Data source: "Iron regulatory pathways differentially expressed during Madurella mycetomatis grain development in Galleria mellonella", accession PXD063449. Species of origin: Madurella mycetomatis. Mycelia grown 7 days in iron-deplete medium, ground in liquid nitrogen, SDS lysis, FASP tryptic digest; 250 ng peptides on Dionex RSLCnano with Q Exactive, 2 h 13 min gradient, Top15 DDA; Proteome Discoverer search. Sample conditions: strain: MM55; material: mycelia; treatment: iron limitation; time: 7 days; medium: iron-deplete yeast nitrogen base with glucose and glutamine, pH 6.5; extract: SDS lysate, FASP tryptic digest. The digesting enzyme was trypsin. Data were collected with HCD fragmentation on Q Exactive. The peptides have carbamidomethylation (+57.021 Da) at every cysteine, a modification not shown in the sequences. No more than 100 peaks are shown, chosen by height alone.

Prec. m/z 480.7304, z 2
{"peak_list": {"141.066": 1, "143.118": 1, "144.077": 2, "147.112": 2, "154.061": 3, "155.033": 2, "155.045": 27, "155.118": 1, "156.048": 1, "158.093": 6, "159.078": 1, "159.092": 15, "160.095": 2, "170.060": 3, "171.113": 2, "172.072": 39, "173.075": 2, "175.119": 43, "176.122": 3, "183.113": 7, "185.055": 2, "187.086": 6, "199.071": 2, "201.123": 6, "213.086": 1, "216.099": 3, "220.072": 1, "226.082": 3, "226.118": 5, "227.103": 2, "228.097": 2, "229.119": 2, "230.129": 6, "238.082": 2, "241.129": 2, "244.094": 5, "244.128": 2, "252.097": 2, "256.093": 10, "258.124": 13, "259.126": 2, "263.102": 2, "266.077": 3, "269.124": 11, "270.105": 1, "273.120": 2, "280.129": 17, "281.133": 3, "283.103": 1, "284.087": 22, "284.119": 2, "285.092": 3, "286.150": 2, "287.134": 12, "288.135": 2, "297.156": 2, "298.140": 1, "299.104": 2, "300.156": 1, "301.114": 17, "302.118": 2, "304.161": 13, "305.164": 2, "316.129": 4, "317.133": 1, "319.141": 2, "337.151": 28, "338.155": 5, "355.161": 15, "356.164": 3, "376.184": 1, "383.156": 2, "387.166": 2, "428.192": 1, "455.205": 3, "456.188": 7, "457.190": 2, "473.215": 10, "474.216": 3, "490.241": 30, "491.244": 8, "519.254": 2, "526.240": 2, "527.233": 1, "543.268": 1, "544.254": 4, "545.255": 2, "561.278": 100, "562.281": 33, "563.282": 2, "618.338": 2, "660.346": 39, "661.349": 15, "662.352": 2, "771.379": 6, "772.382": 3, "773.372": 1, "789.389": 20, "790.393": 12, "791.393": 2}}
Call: GNEVAWER
Match confidence: 99%
Elemental formula: C41H61N13O14 | Monoisotopic mass: 959.4461 Da | Mass error: +0.2 ppm | Explained intensity: 76% | Backbone bonds with an ion: 6 of 7 | Taxon: Madurella mycetomatis | Stretches of unproven order: G1-N2
Assignments: y1 (175.119); y2 (304.161); y3 (490.241); y4 (561.278); y5 (660.346); y6 (789.389); b2 (172.072); b3 (301.114); y1-NH3 (158.093); y2-H2O (286.150); y2-NH3 (287.134); y3-NH3 (473.215); y4-H2O (543.268); y4-NH3 (544.254); y6-H2O (771.379); b2-H2O (154.061); b2-NH3 (155.045); b3-H2O (283.103); b3-NH3 (284.087); b4-NH3 (383.156); a2 (144.077); a3 (273.120); int(VA-CO) (143.118); int(VA) (171.113); int(EV-CO) (201.123); int(NE-CO) (216.099); int(NE-H2O) (226.082); int(EV) (229.119); int(AW-CO) (230.129); int(NE) (244.094); int(AW) (258.124); int(WE-CO) (288.135); int(EVA) (300.156); int(WE) (316.129); int(AWE) (387.166); immonium W (159.092); b2-NH3 isotope (156.048); immonium W isotope (160.095); b2 isotope (173.075); y1 isotope (176.122); int(AW) isotope (259.126); b3-NH3 isotope (285.092); b3 isotope (302.118); y2 isotope (305.164); int(WE) isotope (317.133); y3-NH3 isotope (474.216); y3 isotope (491.244); y4-NH3 isotope (545.255); y4 isotope (562.281); y4 2nd isotope (563.282); y5 isotope (661.349); y5 2nd isotope (662.352); y6-H2O isotope (772.382); y6 isotope (790.393); y6 2nd isotope (791.393)